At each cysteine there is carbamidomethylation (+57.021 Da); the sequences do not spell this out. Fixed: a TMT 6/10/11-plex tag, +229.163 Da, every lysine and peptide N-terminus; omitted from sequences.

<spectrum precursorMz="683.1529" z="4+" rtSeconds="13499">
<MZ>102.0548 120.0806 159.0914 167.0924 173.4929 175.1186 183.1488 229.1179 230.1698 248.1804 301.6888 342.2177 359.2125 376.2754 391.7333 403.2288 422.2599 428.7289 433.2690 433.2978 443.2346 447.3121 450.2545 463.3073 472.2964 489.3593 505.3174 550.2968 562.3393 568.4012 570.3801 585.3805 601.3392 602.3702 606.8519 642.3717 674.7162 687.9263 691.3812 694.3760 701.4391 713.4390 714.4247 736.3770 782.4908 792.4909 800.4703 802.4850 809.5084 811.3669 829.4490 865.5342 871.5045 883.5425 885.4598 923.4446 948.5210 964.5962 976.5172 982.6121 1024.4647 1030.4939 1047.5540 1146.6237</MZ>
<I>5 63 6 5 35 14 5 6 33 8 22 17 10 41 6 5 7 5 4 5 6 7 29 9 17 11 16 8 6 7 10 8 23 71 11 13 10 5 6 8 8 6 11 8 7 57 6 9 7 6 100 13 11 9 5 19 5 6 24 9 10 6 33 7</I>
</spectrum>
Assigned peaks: b5 at 829.4490, y3 at 602.3702, immonium F at 120.0806, y10^2 at 792.4909, y1 at 376.2754, b7 at 1047.5540, cleaved tag at 230.1698, b6 at 976.5172, b3 at 601.3392, y3^2 at 301.6888, b2 at 472.2964, y4-H2O^2 at 342.2177, y2 at 505.3174, b4 at 714.4247, b1 at 359.2125, y5 at 802.4850, y6-H2O at 883.5425, y4 at 701.4391, int(PLKDV) at 782.4908, int(PLK) at 568.4012, b8 at 1146.6237, int(LD) at 229.1179, a6 at 948.5210, immonium E at 102.0548
Candidates, best first:
1) EIELDFAVPLKDVTVPEK	0.99
Modifications: only the fixed ones | Formula: C118[13C]12H212N23[15N]3O36 | Calculated mass: 2728.5871 Da | Precursor mass error: -1.7 ppm | Backbone bonds with an ion: 13 of 17 | Order taken from the database: P9-V13

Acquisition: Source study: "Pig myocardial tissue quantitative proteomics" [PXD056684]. The sample was taken from Sus scrofa domesticus. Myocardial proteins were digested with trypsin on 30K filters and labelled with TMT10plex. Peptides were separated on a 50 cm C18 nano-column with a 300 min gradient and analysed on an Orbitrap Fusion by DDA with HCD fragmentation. Enzyme: trypsin. The instrument was Orbitrap Fusion, and the fragmentation method was HCD.